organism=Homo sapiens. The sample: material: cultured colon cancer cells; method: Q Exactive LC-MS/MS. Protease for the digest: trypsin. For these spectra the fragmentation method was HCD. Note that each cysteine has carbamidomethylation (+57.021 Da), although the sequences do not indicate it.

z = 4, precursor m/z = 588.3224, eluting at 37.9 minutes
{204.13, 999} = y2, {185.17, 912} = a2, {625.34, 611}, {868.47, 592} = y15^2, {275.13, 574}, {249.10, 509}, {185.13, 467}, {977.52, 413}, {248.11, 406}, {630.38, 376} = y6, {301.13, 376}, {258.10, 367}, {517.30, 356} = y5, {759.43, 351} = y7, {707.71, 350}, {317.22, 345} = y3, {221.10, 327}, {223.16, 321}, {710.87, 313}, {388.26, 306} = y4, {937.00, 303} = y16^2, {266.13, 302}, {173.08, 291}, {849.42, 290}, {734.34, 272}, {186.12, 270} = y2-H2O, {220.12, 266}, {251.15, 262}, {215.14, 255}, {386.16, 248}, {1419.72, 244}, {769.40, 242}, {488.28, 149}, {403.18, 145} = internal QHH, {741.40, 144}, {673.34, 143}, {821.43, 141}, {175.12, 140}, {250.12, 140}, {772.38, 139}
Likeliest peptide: VIQHHPDRHETLKELEALGK, fairly high, 90%
Mods: none
Elemental formula: C103H168N32O31
Intensity explained: 36%
Backbone bonds with an ion: 8 of 19
From protein: THO complex subunit 7 (THOC7, Q6I9Y2)
Position in protein: 125-144
Organism: Homo sapiens
Neutral mass: 2349.260 Da
Order taken from the database: V1-H4, P6-K13, G19-K20